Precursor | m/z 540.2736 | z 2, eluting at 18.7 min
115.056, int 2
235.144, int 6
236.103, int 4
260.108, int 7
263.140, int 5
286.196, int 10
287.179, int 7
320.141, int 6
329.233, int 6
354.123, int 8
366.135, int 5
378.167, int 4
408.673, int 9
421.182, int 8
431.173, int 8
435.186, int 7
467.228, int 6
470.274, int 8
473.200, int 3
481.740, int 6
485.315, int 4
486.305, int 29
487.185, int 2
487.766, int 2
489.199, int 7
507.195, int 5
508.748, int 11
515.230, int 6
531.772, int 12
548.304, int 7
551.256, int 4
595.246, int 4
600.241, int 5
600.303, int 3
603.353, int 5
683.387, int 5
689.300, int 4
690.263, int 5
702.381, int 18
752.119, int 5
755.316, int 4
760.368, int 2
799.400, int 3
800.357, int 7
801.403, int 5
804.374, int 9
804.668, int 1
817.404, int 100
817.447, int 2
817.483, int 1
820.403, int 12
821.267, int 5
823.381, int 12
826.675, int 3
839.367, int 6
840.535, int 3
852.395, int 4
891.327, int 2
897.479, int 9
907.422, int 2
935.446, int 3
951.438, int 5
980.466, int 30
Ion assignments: 486.305 [y4] | 702.381 [y6] | 817.404 [y7] | 980.466 [y8] | 263.140 [b2] | 378.167 [b3] | 799.400 [y7-H2O] | 235.144 [a2]
Likeliest peptide: VYDSEPTLR (fairly high)
PTMs: none; Formula: C47H74N12O17; Precursor mass error: +2.9 ppm; Intensity explained: 39%; Bonds covered: 4 of 8; Residues whose order the peaks leave open: S4-E5, P6-R9

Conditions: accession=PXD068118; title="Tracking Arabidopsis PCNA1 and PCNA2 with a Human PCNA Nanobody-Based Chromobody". Species sampled: Arabidopsis thaliana. The sample: material: flower buds; genotype: pPCNA1-PCNA1-TagRFP expressing; treatment: pull-down with RFP-Trap; extract: formaldehyde cross-linked RFP-Trap immunoprecipitate. Proteolytic enzyme: trypsin. Instrument = timsTOF Pro 2.